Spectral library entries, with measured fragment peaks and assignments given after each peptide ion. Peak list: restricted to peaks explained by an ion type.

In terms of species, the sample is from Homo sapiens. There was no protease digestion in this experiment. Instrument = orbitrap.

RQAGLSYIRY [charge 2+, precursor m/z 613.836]
112.087/4 (imm. R-NH3)
136.076/13 (imm. Y)
182.081/3 (y1)
268.140/2 (b2-NH3)
321.155/5 (y2-NH3)
523.299/3 (b9++)
526.311/2 (b5)
595.331/3 (b6-H2O)
701.362/3 (y5)
748.409/9 (a7)
759.378/5 (b7-NH3)
776.404/18 (b7)
861.493/9 (a8)
871.466/5 (y7)
889.489/5 (b8)
942.503/10 (y8)
1070.562/12 (y9)
1226.663/100 (precursor)
Confidence in the match: high